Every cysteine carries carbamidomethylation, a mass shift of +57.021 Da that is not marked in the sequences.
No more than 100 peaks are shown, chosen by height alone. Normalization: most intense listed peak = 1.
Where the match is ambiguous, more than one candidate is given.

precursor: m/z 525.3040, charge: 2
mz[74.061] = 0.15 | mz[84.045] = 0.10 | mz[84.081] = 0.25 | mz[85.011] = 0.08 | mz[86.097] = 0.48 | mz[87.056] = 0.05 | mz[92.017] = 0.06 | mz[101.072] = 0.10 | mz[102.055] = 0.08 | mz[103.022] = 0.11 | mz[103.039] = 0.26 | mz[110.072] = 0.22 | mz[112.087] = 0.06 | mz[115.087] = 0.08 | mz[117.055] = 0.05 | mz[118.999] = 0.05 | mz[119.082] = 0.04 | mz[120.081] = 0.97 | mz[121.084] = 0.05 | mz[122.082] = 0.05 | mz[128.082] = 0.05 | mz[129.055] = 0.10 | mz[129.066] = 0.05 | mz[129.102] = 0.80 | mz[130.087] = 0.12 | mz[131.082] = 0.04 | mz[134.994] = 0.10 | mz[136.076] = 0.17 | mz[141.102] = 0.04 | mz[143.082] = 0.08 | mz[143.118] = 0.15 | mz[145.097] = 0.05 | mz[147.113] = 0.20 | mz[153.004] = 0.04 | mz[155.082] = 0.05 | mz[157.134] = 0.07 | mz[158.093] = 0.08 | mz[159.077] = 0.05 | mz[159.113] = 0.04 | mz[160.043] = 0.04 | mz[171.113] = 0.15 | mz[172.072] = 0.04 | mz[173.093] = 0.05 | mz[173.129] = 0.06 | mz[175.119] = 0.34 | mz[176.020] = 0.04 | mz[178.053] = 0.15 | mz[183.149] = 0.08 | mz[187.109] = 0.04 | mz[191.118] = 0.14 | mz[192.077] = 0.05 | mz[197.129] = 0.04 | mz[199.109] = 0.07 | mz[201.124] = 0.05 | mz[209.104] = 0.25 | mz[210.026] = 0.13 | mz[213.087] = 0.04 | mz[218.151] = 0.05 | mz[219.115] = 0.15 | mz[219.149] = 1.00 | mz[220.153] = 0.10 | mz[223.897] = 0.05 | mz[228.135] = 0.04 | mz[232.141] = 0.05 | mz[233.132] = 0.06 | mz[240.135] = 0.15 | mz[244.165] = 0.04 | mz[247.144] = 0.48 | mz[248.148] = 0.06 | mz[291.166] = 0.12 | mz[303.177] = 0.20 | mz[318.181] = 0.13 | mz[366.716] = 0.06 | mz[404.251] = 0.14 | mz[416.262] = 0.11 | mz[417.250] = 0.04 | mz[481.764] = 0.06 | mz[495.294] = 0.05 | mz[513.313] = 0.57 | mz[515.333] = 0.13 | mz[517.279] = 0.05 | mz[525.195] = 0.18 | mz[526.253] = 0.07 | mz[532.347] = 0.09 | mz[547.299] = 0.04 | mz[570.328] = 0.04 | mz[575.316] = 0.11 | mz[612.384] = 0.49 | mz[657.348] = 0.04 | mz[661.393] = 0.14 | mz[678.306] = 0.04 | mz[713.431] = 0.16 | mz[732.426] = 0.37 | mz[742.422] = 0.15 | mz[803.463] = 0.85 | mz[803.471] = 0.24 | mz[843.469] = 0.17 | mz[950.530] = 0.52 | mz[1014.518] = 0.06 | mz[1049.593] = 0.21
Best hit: VFAAEKLGSK, 99%
Share of listed intensity explained: 48%
Order not shown by the fragments: G8-S9
Fragment annotation: 84.045 imm(E-H2O), 84.081 imm(K-NH3), 86.097 imm(L/I), 102.055 imm(E), 120.081 imm(F), 121.084 imm(F) M+1, 129.102 y_1-H2O, 130.087 y_1-NH3, 147.113 y_1, 219.149 a_2, 220.153 a_2 M+1, 247.144 b_2, 248.148 b_2 M+1, 291.166 y_3, 318.181 b_3, 366.716 y_7^2, 404.251 y_4, 532.347 y_5, 661.393 y_6, 732.426 y_7, 803.463 y_8, 950.530 y_9, 1049.593 prec

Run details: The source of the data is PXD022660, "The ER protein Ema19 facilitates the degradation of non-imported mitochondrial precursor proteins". The study covers Chlamydomonas reinhardtii and Saccharomyces cerevisiae. Enzymatic digestion was performed using trypsin. Instrument = Q Exactive HF. Charge deconvolution was applied to those fragments whose charge was readable.